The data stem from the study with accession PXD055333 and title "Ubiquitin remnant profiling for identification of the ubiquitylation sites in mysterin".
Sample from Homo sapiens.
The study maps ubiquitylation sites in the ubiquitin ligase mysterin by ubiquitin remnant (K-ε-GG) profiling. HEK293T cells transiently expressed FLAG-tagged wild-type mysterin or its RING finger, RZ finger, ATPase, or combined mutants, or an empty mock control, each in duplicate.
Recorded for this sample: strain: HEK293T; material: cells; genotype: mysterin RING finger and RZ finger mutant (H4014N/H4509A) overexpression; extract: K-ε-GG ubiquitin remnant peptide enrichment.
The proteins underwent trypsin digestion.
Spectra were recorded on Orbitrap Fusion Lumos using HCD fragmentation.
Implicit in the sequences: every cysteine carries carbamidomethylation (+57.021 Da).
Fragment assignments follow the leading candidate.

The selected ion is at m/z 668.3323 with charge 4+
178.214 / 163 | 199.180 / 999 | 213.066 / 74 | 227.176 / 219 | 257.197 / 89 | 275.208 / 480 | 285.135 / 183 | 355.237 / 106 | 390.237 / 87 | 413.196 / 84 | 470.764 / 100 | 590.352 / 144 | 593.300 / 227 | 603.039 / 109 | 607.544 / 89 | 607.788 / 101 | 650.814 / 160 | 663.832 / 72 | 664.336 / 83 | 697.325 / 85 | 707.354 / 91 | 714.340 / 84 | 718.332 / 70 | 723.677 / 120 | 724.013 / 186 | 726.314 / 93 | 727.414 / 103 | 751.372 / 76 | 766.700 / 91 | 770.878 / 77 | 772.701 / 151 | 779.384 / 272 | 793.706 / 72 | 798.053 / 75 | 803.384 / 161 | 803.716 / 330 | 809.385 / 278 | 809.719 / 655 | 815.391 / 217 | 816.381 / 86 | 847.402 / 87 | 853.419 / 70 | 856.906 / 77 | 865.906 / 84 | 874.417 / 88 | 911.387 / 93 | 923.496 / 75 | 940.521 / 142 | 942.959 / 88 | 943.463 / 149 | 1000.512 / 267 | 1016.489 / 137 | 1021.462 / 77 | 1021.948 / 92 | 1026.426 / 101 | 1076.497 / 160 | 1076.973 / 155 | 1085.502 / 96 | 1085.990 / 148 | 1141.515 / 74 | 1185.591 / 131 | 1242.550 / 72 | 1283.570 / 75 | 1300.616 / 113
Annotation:
275.208,y2 +KK
390.237,y3 +D
590.352,y5 +TV
727.414,y6 +H
1000.512,y9 +GSE
1185.591,y11 +GQ
593.300,y11^2+
1300.616,y12 +D
650.814,y12^2+
707.354,y13^2+ +L
779.384,y15^2+ +GS
874.417,y16^2+ +W[+3.9949]
942.959,y17^2+ +H
1016.489,y18^2+ +F
723.677,y19^3+ +H
772.701,y20^3+ +F
815.391,y21^3+ +Q
227.176,b2 +LI
355.237,b3 +Q
923.496,b7
257.197,y2-H2O
770.878,y15-NH3^2+
865.906,y16-NH3^2+
1076.497,y19-NH3^2+
199.180,a2
663.832,p-H2O^4+
285.135,int(FH)
413.196,int(QFH)
724.013,y19^3+ isotope
943.463,y17^2+ isotope
Candidate sequences:
1. LIQFHFHW[+3.9949]GSLDGQGSEHTVDKK (fairly high)
PTMs: oxidation to kynurenine on W8
Calculated mass: 2669.2986 Da
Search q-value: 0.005
Source protein: Carbonic anhydrase 2 (CA2, P00918)
Location: 90-112
Species: Homo sapiens
Observed mass: 2669.300 Da